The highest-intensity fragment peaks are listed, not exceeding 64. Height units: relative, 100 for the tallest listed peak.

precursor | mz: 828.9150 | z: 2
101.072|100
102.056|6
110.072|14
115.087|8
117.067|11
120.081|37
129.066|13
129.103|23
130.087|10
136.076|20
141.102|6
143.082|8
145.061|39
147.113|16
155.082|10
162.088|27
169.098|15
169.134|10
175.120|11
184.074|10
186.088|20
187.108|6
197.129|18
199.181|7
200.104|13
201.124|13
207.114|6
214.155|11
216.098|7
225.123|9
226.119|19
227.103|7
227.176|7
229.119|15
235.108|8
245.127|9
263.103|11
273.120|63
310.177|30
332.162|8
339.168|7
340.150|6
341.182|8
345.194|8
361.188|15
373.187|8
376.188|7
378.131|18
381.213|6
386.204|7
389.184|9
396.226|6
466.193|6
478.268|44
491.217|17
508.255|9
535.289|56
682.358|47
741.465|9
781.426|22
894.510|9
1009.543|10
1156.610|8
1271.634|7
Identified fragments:
- y1+, 147.113
- y2+, 310.177
- y3+, 381.213
- y4+, 478.268
- y5+, 535.289
- y6+, 682.358
- y7+, 781.426
- y8+, 894.510
- y9+, 1009.543
- y10+, 1156.610
- y11+, 1271.634
- b2+, 145.061
- b3+, 273.120
- b4+, 386.204
- y1-H2O+, 129.103
- y1-NH3+, 130.087
- a2+, 117.067
- a3+, 245.127
- PA-CO internal, 141.102
- GP internal, 155.082
- PA internal, 169.098
- GQ internal, 186.088
- LD-CO internal, 201.124
- AY-CO internal, 207.114
- GPA internal, 226.119
- LD internal, 229.119
- AY internal, 235.108
- DF internal, 263.103
- PAY internal, 332.162
- FGPA internal, 373.187
- LDF internal, 376.188
- DFD internal, 378.131
- GPAY internal, 389.184
- LDFD internal, 491.217
- imm Q, 101.072
- imm F, 120.081
- imm Y, 136.076
Proposed peptide: SGQLDFDIVFGPAYK
Chance of being right: 0.99
PTMs: none | Calculated mass: 1655.8195 Da | Protein's organism: Neurospora crassa | Measured neutral mass: 1655.815 Da

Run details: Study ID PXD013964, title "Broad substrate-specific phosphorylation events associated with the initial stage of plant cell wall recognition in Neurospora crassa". The sample is from Neurospora crassa. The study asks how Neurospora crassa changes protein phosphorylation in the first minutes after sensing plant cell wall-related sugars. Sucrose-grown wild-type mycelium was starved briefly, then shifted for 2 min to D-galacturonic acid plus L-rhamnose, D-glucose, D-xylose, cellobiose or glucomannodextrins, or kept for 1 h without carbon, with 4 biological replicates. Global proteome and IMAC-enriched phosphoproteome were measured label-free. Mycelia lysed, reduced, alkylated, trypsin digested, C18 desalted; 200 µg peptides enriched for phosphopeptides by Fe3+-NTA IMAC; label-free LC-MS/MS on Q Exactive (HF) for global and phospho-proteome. Sample conditions: strain: FGSC 2489; genotype: wild type; medium: Vogel's salts, pre-grown on 2% sucrose; treatment: cellobiose; dose: 0.5%; time: 2 minute. Proteolysis: trypsin.